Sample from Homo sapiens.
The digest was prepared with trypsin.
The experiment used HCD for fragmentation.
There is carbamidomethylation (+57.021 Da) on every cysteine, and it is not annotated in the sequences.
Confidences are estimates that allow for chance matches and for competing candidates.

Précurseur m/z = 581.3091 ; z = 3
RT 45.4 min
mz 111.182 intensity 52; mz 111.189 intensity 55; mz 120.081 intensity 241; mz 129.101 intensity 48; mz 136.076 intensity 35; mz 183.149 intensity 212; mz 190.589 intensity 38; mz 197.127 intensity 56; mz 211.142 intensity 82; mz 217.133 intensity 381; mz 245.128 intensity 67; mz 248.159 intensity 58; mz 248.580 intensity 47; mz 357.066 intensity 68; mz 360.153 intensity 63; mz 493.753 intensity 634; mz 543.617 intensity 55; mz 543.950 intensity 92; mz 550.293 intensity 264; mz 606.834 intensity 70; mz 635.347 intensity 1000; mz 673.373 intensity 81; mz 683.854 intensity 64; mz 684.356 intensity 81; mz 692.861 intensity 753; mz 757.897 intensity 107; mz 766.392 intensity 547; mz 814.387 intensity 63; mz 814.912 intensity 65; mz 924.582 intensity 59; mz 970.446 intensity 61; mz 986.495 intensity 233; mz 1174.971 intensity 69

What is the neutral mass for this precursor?
Applying (m/z − 1.00728) × 3 yields 1740.905 Da.

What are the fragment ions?
673.373 (y6) | 986.495 (y9) | 493.753 (y9²⁺) | 550.293 (y10²⁺) | 606.834 (y11²⁺) | 635.347 (y12²⁺) | 692.861 (y13²⁺) | 766.392 (y14²⁺) | 814.912 (y15²⁺) | 543.617 (y15³⁺) | 211.142 (b2) | 683.854 (y13-H2O²⁺) | 684.356 (y13-NH3²⁺) | 183.149 (a2) | 217.133 (int PF-CO) | 245.128 (int PF) | 360.153 (int PFN[Deamidated]) | 120.081 (immonium F) | 543.950 (y15³⁺ iso1)

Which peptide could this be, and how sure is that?
1. LPFN[Deamidated]GIIPSESASRPR: 99%